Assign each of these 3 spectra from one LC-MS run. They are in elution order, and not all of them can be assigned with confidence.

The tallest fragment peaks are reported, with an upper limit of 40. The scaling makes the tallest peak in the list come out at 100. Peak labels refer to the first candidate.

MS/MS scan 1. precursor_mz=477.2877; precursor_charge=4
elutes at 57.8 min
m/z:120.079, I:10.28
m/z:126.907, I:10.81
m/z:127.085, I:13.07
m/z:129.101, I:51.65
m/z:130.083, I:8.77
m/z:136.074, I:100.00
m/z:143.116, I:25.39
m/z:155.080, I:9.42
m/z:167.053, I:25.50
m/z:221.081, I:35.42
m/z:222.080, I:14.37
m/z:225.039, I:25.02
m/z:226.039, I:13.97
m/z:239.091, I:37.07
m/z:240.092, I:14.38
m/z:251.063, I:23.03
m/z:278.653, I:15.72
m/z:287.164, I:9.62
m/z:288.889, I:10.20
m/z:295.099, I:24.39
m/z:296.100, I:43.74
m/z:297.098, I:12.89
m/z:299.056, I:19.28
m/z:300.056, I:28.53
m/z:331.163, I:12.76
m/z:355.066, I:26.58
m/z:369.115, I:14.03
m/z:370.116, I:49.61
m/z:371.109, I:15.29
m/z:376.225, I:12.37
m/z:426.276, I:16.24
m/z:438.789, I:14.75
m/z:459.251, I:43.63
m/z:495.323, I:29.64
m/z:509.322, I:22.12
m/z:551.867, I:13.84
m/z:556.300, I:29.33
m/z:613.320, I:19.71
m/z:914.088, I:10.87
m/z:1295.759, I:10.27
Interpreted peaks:
mz,ion
136.074,immonium Y
129.101,y1-H2O
459.251,y5
556.300,y6
143.116,a2
613.320,y7
426.276,b4
Shortlist:
* LGVRPPKGVLLYGPPGTGK, 0.60
* other, 0.40
Precursor neutral mass: 1905.122 Da

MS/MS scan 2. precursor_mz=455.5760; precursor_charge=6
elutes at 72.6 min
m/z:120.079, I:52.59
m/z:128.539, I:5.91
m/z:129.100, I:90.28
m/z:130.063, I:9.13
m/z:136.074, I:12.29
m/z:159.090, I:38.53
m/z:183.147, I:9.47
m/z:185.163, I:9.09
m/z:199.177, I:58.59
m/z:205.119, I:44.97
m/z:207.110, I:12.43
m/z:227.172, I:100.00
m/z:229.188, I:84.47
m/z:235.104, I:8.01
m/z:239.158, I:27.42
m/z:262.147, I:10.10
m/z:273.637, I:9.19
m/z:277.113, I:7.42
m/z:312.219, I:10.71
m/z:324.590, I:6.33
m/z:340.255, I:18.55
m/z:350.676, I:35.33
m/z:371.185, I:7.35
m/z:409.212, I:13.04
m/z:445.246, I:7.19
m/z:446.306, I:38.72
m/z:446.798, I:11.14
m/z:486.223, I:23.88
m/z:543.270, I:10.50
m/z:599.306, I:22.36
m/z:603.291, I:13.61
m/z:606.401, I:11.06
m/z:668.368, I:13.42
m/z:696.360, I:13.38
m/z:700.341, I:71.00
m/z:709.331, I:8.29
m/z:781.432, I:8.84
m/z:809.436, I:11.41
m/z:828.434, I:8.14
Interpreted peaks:
mz,ion
227.172,b2
700.341,y6
199.177,a2
120.079,immonium F
159.090,immonium W
350.676,y6^2
486.223,int VDRD
603.291,y5
409.212,y3
207.110,int SF-CO
809.436,b7
262.147,y2
273.637,y4^2
828.434,y7
235.104,int SF
277.113,int FE
Shortlist:
* ILVDRDPIKTSFEEWAKPGHFSR, 0.90
Error: -0.3 ppm
Protein match: Photosystem I P700 chlorophyll a apoprotein A1 (psaA, P56766)
Precursor neutral mass: 2727.412 Da

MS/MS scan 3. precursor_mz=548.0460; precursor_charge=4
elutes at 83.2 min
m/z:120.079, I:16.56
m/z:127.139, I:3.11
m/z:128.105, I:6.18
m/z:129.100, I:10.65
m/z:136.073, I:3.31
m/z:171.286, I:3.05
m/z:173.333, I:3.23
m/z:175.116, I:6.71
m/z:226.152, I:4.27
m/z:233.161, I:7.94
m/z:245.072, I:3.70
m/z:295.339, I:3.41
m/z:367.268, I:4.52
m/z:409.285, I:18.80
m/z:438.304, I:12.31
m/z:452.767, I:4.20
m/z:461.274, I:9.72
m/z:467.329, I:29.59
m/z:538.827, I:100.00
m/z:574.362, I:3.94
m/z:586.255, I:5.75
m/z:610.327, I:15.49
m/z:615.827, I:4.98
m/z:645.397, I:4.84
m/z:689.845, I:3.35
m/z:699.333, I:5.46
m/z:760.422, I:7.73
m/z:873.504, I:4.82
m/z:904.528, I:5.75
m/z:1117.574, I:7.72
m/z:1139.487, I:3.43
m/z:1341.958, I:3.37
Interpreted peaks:
mz,ion
120.079,immonium F
461.274,y4
760.422,y7
1117.574,y10
175.116,y1
586.255,b5
699.333,b6
615.827,y11^2
645.397,y6
873.504,y8
574.362,y5
Shortlist:
* EKAPC[Carbamidomethyl]IIFIDEIDAIGTKR, 0.99
Error: -0.6 ppm
Precursor neutral mass: 2188.155 Da

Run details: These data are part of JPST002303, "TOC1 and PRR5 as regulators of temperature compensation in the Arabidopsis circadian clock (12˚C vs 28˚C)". Material from Arabidopsis thaliana was analysed. Proteins were subjected to digestion with trypsin. Fragmentation was carried out by HCD, with Orbitrap Exploris 480 as the instrument.